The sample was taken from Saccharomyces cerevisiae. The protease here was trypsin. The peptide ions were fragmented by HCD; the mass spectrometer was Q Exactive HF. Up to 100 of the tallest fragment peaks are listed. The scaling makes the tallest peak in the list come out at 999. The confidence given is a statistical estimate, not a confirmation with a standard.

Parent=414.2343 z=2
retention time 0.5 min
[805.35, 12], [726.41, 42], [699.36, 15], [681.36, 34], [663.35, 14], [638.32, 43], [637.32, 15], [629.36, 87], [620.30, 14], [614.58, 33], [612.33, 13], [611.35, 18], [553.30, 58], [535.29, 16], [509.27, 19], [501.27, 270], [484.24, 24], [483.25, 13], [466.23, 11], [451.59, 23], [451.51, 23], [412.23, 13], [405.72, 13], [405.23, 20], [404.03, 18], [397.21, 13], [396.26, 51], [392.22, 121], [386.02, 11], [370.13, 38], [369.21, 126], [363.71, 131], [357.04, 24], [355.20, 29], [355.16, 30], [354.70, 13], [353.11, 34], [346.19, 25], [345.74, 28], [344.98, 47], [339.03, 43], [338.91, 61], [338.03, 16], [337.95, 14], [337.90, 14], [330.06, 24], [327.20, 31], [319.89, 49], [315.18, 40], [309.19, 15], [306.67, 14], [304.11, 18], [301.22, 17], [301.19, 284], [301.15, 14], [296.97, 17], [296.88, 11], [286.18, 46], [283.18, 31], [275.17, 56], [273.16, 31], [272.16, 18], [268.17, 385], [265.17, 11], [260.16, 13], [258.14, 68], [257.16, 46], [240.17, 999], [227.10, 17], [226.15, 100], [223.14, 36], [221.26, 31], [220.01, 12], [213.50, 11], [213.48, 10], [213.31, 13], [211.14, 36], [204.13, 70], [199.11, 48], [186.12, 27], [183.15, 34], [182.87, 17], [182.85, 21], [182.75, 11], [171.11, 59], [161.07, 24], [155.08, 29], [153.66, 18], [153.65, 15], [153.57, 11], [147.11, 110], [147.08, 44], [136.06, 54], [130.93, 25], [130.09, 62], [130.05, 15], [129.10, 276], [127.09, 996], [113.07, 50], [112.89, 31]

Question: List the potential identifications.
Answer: TPKPEQK, 98%

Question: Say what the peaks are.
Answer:
129.10  y1-H2O
501.27  y4
363.71  y6²⁺
147.11  y1
629.36  y5
258.14  y2-NH3
130.09  y1-NH3
171.11  a2
553.30  b5
275.17  y2
199.11  b2
257.16  y2-H2O
726.41  y6
315.18  y5²⁺
681.36  b6
327.20  b3
355.16  int PEQ
355.20  y6-NH3²⁺
484.24  y4-NH3
405.23  p-H2O²⁺
611.35  y5-H2O
535.29  b5-H2O
309.19  b3-H2O
306.67  y5-NH3²⁺
663.35  b6-H2O
354.70  y6-H2O²⁺
483.25  y4-H2O
612.33  y5-NH3
405.72  p-NH3²⁺

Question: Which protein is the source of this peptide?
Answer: ATP-dependent molecular chaperone HSP82 (HSP82, P02829), residues 67 to 73.

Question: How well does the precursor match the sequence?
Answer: From the calculated m/z, 414.2347, an error of -1.0 ppm follows.